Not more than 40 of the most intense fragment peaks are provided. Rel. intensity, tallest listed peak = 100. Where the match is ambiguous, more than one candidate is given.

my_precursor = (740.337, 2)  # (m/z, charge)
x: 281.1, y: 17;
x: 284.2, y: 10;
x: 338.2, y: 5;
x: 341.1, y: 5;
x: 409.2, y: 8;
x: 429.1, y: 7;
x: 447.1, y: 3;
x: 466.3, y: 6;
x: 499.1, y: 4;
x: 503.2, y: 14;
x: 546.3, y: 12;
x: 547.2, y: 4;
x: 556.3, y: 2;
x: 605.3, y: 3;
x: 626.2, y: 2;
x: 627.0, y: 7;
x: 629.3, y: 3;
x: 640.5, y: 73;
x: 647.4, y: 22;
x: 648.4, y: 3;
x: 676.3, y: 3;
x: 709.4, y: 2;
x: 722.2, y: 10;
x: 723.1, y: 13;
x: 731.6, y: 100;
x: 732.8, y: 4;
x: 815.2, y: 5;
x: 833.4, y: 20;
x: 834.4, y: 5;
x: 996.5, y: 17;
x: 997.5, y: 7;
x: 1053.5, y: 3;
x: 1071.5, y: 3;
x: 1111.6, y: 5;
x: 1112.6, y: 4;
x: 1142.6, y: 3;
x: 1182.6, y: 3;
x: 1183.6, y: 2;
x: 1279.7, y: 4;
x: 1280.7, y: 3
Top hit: EAPADYWTHAYR
Probability: 99%
Bonds covered: 8 of 11
Protein's organism: Saccharomyces cerevisiae
Assigned peaks:
* 338.2 = y2+
* 409.2 = y3+
* 546.3 = y4+
* 647.4 = y5+
* 996.5 = y7+
* 1111.6 = y8+
* 556.3 = y8++
* 1182.6 = y9+
* 1279.7 = y10+
* 640.5 = y10++
* 1071.5 = b9+
* 1142.6 = b10+
* 466.3 = b5-H2O+
* 1053.5 = b9-H2O+
* 833.4 = b7+ or y6+
* 731.6 = precursor-H2O++
* 547.2 = y4+ 13C
* 648.4 = y5+ 13C
* 997.5 = y7+ 13C
* 1112.6 = y8+ 13C
* 1183.6 = y9+ 13C
* 1280.7 = y10+ 13C

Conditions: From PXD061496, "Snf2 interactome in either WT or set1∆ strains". The specimen is from Saccharomyces cerevisiae. The sample: material: Snf2-GFP affinity purification; extract: GFP nanobody pull-down, in-gel trypsin digest. For digestion, trypsin was used. Spectra were acquired on Orbitrap Fusion. Expect fragment mass errors of up to 0.5 m/z.